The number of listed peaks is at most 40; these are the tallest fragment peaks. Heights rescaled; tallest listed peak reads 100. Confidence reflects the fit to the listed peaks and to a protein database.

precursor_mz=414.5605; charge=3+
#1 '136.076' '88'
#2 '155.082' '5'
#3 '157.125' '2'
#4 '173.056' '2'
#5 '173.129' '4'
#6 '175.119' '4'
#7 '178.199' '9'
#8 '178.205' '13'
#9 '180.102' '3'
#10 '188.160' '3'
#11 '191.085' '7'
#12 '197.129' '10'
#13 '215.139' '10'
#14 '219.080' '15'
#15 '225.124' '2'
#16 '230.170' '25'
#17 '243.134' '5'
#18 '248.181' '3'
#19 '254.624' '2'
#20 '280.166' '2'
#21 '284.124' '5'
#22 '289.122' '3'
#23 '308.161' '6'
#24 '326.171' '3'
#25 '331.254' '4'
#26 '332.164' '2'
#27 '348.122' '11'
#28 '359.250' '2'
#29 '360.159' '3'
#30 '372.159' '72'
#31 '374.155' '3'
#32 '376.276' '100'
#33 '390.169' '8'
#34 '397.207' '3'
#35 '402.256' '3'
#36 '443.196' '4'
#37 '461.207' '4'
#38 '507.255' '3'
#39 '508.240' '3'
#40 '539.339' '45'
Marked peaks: 136.076 = imm. Y, 191.085 = M[+15.9949]A-CO internal, 215.139 = a2, 219.080 = M[+15.9949]A internal, 225.124 = b2-H2O, 230.170 = cleaved tag, 243.134 = b2, 326.171 = b3-CH4SO, 332.164 = IM[+15.9949]A internal, 348.122 = M[+15.9949]AE internal, 359.250 = y1-NH3, 372.159 = b3-H2O, 376.276 = y1, 390.169 = b3, 397.207 = b4-CH4SO, 443.196 = b4-H2O, 461.207 = b4, 539.339 = y2
Best candidate: EIM[+15.9949]AEIYK[+229.1629]
P(correct): 0.99
Precursor mass error: +1.7 ppm | Cleavages seen: 5 of 7 | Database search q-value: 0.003 | Source protein: Cathepsin B (Ctsb, P10605) | Protein positions: 238-245 | Taxon: Mus musculus | Precursor neutral mass: 1240.660 Da | Residues the ladder does not order: E1-I2, E5-I6

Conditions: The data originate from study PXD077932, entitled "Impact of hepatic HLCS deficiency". Source organism: Mus musculus. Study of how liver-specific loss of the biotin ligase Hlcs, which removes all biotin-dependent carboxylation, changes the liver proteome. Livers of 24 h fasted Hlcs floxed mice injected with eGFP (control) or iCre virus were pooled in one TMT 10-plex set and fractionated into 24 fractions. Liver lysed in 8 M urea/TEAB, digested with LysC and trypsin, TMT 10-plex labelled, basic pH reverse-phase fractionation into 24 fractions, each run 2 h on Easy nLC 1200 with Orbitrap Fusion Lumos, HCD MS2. Sample conditions: run type: fraction series; material: liver; genotype: Hlcs floxed; time: 24 h fasted; tmt mix: eGFP-injected control and iCre-injected Hlcs liver knockout; fraction: 10. Proteins were digested with trypsin. Acquisition: HCD on Orbitrap Fusion Lumos.